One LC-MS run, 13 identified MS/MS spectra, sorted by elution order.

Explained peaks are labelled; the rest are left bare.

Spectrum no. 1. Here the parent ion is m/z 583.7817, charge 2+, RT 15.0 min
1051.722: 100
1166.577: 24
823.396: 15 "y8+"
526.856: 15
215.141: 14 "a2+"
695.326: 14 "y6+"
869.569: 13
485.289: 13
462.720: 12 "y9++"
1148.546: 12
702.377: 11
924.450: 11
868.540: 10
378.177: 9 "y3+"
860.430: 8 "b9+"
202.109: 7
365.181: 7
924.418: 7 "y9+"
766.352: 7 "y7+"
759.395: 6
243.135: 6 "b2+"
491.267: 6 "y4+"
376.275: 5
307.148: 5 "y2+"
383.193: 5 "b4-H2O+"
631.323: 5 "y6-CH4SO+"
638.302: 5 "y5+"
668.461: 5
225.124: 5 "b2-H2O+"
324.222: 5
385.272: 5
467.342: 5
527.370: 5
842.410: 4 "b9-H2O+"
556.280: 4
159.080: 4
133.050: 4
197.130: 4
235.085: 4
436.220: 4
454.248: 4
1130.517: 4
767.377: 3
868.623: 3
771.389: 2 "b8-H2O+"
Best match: ELTGAGM[+15.9949]LAC[+57.0215]K
Est. probability: 99%
Close rivals: none
Intensity explained: 31%
Bond coverage: 8 of 10
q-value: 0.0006
Order not fixed by the main ion series: E1-L2, C10-K11

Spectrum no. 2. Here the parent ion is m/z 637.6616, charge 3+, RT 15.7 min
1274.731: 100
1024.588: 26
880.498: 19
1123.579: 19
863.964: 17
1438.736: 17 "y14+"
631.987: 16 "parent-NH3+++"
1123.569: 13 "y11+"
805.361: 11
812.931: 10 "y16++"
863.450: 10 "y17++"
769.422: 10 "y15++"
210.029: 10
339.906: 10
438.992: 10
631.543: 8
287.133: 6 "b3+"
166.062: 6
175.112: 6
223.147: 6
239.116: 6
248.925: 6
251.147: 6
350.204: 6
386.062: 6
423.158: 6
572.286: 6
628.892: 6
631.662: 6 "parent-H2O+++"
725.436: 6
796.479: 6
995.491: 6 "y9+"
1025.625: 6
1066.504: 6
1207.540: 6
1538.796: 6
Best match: GQTSVTTIGADGHAQQALR
Est. probability: 90%
Close rivals: none
Intensity explained: 22%
Bond coverage: 6 of 18
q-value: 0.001
Order not fixed by the main ion series: G1-Q2, T6-I8, G9-A10, D11-R19

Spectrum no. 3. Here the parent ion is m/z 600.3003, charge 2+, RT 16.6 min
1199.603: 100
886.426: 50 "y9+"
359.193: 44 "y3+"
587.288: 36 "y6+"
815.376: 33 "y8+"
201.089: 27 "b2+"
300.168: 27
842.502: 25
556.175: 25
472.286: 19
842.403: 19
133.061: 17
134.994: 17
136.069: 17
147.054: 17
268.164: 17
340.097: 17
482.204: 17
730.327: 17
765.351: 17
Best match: EAIADLGGNPDK
Est. probability: 90%
Close rivals: none
Intensity explained: 34%
Bond coverage: 5 of 11
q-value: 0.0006
Order not fixed by the main ion series: E1-A2, D5-L6, G7-N9, P10-K12

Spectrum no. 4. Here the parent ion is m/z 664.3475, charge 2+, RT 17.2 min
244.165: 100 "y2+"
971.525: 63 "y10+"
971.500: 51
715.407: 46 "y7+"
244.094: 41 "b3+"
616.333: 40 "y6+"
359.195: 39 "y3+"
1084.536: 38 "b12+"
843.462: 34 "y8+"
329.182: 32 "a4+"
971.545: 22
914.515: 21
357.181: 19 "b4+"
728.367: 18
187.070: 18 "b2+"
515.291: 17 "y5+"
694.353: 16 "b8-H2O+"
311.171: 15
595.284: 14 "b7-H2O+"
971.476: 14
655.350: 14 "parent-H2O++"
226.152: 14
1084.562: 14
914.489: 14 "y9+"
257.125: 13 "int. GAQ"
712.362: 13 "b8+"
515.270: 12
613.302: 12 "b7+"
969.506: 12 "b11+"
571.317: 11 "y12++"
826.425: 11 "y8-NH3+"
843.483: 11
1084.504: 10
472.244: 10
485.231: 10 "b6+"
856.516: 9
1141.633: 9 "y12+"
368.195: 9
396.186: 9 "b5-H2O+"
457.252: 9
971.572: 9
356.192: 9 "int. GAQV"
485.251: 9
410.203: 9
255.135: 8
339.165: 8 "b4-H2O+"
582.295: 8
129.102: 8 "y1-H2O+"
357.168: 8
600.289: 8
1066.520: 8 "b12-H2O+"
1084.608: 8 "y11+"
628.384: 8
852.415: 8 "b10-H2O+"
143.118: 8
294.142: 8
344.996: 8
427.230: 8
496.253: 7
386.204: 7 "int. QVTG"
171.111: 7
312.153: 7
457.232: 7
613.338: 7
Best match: GEGLGAQVTGVDPK
Est. probability: 99%
Close rivals: none
Intensity explained: 65%
Bond coverage: 10 of 13
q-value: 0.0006
Order not fixed by the main ion series: G1-E2, G10-V11, P13-K14

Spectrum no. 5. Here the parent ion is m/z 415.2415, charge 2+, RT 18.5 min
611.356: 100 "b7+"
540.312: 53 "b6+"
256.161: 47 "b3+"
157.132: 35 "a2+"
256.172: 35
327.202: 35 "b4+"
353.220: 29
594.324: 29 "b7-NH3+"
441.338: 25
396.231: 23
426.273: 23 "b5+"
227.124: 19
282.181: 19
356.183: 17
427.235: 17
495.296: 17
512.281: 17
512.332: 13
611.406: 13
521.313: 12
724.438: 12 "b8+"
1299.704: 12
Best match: LAAAVNAIS
Est. probability: 99%
Close rivals: none
Intensity explained: 55%
Bond coverage: 6 of 8
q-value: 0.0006
Order not fixed by the main ion series: L1-A3

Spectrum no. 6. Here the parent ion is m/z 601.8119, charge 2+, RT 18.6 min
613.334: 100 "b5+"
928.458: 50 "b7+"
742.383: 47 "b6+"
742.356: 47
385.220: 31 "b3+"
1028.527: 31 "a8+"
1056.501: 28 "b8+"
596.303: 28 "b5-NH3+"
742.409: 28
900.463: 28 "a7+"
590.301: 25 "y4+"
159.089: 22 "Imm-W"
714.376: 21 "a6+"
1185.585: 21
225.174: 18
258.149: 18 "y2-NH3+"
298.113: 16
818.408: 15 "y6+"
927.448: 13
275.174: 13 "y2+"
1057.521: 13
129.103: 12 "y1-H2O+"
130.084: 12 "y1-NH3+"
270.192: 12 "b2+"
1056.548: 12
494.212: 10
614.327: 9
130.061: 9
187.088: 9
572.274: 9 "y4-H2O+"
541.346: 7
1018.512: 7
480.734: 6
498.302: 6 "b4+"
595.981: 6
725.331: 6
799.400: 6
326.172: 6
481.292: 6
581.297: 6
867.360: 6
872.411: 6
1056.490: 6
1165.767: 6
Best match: RIDIDEWQK
Est. probability: 99%
Close rivals: none
Intensity explained: 64%
Bond coverage: 7 of 8
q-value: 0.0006
Order not fixed by the main ion series: R1-I2

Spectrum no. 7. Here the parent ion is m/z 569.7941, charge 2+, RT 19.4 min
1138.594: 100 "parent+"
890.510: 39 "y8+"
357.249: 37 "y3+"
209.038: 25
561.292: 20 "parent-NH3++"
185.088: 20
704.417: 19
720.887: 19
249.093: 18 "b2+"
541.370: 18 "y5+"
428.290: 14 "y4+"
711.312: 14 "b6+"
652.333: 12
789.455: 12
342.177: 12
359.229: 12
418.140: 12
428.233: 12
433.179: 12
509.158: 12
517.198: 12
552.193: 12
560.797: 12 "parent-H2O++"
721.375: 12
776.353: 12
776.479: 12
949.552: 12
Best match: M[+15.9949]TDAYLAPLK
Est. probability: 90%
Close rivals: none
Intensity explained: 52%
Bond coverage: 4 of 9
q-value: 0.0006
Order not fixed by the main ion series: M1-T2, D3-Y5, P8-K10

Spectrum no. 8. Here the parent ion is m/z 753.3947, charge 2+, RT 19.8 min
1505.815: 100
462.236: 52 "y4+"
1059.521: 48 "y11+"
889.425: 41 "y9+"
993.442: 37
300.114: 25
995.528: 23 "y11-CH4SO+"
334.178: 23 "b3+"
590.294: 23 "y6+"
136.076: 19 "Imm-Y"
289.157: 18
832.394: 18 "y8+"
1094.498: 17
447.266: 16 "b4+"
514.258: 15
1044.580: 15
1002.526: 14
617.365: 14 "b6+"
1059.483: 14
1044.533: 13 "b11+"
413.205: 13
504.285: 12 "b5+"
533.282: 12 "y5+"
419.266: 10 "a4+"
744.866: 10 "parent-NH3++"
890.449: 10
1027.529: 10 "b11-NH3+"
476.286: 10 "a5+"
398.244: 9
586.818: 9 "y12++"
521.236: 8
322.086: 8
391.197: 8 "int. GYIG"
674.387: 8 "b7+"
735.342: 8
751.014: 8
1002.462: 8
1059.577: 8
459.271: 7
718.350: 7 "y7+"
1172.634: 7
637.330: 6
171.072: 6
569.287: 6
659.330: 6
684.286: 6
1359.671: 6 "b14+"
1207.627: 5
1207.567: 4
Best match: LGYIGLGNQGAPM[+15.9949]AK
Est. probability: 99%
Close rivals: none
Intensity explained: 50%
Bond coverage: 10 of 14
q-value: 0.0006
Order not fixed by the main ion series: L1-Y3, P12-A14

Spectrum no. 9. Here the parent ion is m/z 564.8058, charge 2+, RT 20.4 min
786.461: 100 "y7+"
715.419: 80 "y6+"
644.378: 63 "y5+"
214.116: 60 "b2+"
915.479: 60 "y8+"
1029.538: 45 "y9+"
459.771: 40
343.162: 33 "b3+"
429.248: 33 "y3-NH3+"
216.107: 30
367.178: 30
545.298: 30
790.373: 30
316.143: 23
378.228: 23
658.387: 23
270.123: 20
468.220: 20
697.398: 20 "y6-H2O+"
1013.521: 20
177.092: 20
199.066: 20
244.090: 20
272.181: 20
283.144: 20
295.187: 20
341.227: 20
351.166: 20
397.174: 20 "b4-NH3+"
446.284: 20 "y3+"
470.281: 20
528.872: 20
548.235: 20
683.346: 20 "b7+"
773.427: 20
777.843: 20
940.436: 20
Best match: VNEAAPTWLK
Est. probability: 99%
Close rivals: none
Intensity explained: 49%
Bond coverage: 6 of 9
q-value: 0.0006
Order not fixed by the main ion series: P6-T7, W8-K10

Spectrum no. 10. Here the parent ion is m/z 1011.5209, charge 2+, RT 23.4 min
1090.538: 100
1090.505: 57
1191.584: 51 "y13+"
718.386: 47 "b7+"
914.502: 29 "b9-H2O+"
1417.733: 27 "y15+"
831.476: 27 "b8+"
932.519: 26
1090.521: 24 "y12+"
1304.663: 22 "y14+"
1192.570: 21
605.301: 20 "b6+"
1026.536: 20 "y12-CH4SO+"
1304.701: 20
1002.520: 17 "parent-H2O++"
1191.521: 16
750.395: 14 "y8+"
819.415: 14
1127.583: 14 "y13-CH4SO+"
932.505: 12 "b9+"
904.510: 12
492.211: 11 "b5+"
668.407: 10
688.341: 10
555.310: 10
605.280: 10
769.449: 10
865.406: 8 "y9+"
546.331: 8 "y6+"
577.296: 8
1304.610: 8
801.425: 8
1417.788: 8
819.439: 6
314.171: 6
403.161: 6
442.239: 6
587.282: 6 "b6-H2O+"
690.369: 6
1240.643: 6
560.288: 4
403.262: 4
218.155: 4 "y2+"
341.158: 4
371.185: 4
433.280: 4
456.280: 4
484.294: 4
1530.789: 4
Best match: AYGAELILTPGADGM[+15.9949]SGAIAK
Est. probability: 90%
Close rivals: none
Intensity explained: 47%
Bond coverage: 9 of 20
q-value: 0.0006
Order not fixed by the main ion series: A1-E5, P10-A12, G14-M15, S16-I19, A20-K21

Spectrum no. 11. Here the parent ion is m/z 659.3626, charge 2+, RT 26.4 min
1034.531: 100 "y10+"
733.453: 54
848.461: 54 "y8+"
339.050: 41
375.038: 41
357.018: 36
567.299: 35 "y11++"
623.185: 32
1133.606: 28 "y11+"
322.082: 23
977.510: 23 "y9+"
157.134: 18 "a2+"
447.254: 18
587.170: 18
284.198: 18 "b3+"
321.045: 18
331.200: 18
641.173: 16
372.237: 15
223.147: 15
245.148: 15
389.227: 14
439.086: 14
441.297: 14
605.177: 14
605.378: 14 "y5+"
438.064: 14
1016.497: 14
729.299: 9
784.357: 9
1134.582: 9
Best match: ALVGEDGAFGLLR
Est. probability: 90%
Close rivals: none
Intensity explained: 38%
Bond coverage: 5 of 12
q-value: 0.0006
Order not fixed by the main ion series: A1-L2, D6-A8, F9-R13

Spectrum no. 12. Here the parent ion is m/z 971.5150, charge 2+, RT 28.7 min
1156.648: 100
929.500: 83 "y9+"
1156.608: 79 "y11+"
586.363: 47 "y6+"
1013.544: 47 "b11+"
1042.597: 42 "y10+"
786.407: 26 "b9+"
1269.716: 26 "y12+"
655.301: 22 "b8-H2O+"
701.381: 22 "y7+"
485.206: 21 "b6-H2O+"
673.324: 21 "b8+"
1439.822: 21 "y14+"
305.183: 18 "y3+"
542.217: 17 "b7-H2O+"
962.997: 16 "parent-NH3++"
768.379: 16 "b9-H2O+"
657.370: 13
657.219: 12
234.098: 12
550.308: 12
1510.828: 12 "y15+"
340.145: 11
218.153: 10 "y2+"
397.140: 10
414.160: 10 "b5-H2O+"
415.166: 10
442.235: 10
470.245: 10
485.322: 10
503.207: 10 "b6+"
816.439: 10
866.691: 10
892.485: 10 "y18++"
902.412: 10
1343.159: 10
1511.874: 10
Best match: SAGTDAGLINLLDDPALSAK
Est. probability: 99%
Close rivals: none
Intensity explained: 69%
Bond coverage: 11 of 19
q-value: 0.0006
Order not fixed by the main ion series: S1-A2, G3-D5, G7-L8, L12-D13, P15-L17, A19-K20

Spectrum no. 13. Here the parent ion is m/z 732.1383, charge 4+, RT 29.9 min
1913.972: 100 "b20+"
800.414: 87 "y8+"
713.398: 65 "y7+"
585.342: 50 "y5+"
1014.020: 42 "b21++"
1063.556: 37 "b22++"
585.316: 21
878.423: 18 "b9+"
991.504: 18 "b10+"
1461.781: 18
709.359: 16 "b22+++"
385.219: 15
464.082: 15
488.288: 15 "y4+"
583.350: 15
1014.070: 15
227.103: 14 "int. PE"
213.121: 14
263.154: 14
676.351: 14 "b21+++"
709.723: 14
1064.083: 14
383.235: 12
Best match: VPGPHFDAGIAGAVLHSTADLVSGAPELAR
Est. probability: 90%
Close rivals: none
Intensity explained: 74%
Bond coverage: 8 of 29
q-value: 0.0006
Order not fixed by the main ion series: V1-G9, A11-D20, G24-A25, E27-R30

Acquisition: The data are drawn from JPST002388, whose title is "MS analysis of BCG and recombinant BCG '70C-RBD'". The sample: organism: Mycobacterium bovis BCG; medium: Sauton medium; extract: SDS-PAGE gel band, in-gel trypsin digest. The enzyme used for digestion was trypsin. The spectra were recorded on TripleTOF 5600.